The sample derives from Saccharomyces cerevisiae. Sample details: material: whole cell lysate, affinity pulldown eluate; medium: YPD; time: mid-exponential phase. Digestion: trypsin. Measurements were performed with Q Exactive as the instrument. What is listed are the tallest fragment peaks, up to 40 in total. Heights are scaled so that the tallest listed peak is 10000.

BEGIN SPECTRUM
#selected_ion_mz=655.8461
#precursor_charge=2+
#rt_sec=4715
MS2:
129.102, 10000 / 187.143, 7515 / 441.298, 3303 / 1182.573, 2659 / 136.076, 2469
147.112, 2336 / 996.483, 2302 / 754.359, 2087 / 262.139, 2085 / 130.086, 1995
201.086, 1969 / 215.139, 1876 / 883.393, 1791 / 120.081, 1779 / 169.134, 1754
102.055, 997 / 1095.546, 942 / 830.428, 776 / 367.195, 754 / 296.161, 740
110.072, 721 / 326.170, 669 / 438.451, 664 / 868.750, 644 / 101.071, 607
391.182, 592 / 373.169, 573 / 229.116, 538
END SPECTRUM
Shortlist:
- KSVLETYVEDK (99%)
PTMs: none
Chemical formula: C58H95N13O21
Monoisotopic mass: 1309.6765 Da
Error: +0.8 ppm
Taxon: Saccharomyces cerevisiae
Neutral mass: 1309.678 Da
Stretches of unproven order: T6-V8
Peaks accounted for:
102.055  Imm-E
129.102  y1-H2O+
130.086  y1-NH3+
136.076  Imm-Y
147.112  y1+
262.139  y2+
373.169  y3-H2O+
391.182  y3+
754.359  y6+
883.393  y7+
996.483  y8+
1095.546  y9+
1182.573  y10+